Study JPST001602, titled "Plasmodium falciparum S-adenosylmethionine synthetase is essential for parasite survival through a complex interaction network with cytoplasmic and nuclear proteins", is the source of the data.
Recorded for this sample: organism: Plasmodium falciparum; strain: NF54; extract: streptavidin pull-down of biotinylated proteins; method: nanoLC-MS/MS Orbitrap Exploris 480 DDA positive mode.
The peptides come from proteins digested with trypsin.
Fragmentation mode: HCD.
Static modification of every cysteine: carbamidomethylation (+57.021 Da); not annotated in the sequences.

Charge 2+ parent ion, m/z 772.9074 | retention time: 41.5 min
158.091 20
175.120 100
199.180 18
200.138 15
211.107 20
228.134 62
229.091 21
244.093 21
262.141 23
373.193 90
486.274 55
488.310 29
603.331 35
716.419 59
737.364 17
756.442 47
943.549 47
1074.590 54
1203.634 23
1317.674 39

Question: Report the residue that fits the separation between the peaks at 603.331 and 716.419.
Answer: A gap of 113.088 fits leucine or isoleucine (L/I), residue mass 113.084.

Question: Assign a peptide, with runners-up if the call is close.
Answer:
- INNEMNILDILDK: confident

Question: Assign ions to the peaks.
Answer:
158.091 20 n/a
175.120 100 n/a
199.180 18 n/a
200.138 15 a2
211.107 20 b2-NH3
228.134 62 b2
229.091 21 n/a
244.093 21 int(NE)
262.141 23 y2
373.193 90 n/a
486.274 55 n/a
488.310 29 y4
603.331 35 y5
716.419 59 y6
737.364 17 n/a
756.442 47 n/a
943.549 47 y8
1074.590 54 y9
1203.634 23 y10
1317.674 39 y11

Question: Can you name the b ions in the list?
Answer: b2.